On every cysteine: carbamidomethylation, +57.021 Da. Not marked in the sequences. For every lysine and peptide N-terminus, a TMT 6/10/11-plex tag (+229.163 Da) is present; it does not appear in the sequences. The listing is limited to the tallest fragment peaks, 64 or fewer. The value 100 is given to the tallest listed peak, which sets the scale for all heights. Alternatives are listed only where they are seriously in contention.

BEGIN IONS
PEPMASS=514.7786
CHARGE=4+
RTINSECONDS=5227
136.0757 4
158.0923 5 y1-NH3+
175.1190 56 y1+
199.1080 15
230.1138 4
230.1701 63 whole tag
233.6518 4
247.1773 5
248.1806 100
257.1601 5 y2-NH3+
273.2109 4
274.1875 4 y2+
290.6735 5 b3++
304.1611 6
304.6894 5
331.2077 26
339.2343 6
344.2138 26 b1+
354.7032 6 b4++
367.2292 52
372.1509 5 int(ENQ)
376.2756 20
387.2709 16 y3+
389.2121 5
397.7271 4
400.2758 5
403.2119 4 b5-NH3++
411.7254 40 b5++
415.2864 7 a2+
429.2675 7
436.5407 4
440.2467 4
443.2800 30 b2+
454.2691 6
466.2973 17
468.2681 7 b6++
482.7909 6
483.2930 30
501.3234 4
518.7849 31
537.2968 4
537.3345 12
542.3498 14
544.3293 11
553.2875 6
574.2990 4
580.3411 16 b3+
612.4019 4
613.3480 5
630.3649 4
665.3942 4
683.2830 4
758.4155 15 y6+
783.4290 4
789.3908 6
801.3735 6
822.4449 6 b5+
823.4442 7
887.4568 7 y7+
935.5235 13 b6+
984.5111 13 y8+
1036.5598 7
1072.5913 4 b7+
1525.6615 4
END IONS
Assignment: NVHQNIHPENQELVR, 0.99
Mods: only the fixed ones | Formula: C85[13C]4H143N28[15N]O27 | Error: +2.0 ppm | Share of listed intensity explained: 42% | Protein: E3 ubiquitin-protein ligase RNF170 (RNF170, Q96K19) | Position in protein: 47-61

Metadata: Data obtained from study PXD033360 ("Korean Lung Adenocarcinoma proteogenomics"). The analysed material came from Homo sapiens. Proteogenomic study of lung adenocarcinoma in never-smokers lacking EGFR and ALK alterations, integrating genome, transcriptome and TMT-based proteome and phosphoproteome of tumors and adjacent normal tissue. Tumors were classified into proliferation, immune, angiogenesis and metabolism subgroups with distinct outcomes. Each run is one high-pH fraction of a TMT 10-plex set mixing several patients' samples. The sample: material: lung tissue; clinical group: never-smoker lung adenocarcinoma without EGFR or ALK alteration; extract: tryptic peptides, high-pH reversed-phase fraction, global proteome; fraction: 23. Enzyme used for proteolysis: trypsin. MS instrument: Q Exactive | fragmentation: HCD.